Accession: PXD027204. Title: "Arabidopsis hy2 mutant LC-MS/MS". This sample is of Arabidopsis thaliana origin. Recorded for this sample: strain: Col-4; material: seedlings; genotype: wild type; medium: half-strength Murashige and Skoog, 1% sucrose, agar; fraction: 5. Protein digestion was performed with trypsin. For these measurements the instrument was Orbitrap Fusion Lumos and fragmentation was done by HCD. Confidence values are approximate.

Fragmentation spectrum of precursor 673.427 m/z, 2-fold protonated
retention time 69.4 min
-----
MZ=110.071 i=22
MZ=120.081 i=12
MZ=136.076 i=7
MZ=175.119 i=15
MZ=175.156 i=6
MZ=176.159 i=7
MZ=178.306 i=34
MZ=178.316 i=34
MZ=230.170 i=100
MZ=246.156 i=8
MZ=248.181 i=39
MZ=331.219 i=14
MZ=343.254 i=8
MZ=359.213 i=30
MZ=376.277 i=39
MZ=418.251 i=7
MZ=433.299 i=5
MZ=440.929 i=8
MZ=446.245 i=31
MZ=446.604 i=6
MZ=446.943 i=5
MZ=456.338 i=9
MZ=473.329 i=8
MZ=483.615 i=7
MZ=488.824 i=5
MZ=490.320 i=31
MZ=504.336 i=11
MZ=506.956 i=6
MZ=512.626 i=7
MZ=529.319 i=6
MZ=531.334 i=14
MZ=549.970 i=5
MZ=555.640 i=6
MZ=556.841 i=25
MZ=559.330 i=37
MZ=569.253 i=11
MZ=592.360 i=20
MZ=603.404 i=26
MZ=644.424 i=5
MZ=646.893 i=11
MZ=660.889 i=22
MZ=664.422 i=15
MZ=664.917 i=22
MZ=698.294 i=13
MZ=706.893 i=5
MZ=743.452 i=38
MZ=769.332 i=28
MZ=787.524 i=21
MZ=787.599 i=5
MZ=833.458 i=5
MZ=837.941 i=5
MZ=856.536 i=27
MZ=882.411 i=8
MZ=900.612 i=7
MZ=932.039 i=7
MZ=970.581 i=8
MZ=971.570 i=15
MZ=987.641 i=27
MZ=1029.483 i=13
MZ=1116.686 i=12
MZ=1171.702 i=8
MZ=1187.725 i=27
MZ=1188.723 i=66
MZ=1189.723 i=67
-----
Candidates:
- [TMT6plex]-ESLLALNK[TMT6plex] [0.99]
Elemental formula: C55[13C]8H110N12[15N]2O17
Backbone bonds with an ion: 6 of 7
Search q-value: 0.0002
Matched peaks:
-----
MZ=110.071 i=22 ion=?
MZ=120.081 i=12 ion=?
MZ=136.076 i=7 ion=?
MZ=175.119 i=15 ion=?
MZ=175.156 i=6 ion=?
MZ=176.159 i=7 ion=?
MZ=178.306 i=34 ion=?
MZ=178.316 i=34 ion=?
MZ=230.170 i=100 ion=tag ion
MZ=246.156 i=8 ion=?
MZ=248.181 i=39 ion=?
MZ=331.219 i=14 ion=a1
MZ=343.254 i=8 ion=?
MZ=359.213 i=30 ion=b1
MZ=376.277 i=39 ion=y1
MZ=418.251 i=7 ion=a2
MZ=433.299 i=5 ion=?
MZ=440.929 i=8 ion=?
MZ=446.245 i=31 ion=b2
MZ=446.604 i=6 ion=?
MZ=446.943 i=5 ion=?
MZ=456.338 i=9 ion=?
MZ=473.329 i=8 ion=?
MZ=483.615 i=7 ion=?
MZ=488.824 i=5 ion=?
MZ=490.320 i=31 ion=y2
MZ=504.336 i=11 ion=?
MZ=506.956 i=6 ion=?
MZ=512.626 i=7 ion=?
MZ=529.319 i=6 ion=?
MZ=531.334 i=14 ion=a3
MZ=549.970 i=5 ion=?
MZ=555.640 i=6 ion=?
MZ=556.841 i=25 ion=?
MZ=559.330 i=37 ion=b3
MZ=569.253 i=11 ion=?
MZ=592.360 i=20 ion=?
MZ=603.404 i=26 ion=y3
MZ=644.424 i=5 ion=?
MZ=646.893 i=11 ion=?
MZ=660.889 i=22 ion=?
MZ=664.422 i=15 ion=precursor-H2O^2
MZ=664.917 i=22 ion=precursor-NH3^2
MZ=698.294 i=13 ion=?
MZ=706.893 i=5 ion=?
MZ=743.452 i=38 ion=b5
MZ=769.332 i=28 ion=?
MZ=787.524 i=21 ion=y5
MZ=787.599 i=5 ion=?
MZ=833.458 i=5 ion=?
MZ=837.941 i=5 ion=?
MZ=856.536 i=27 ion=b6
MZ=882.411 i=8 ion=?
MZ=900.612 i=7 ion=y6
MZ=932.039 i=7 ion=?
MZ=970.581 i=8 ion=b7
MZ=971.570 i=15 ion=?
MZ=987.641 i=27 ion=y7
MZ=1029.483 i=13 ion=?
MZ=1116.686 i=12 ion=?
MZ=1171.702 i=8 ion=?
MZ=1187.725 i=27 ion=?
MZ=1188.723 i=66 ion=?
MZ=1189.723 i=67 ion=?
-----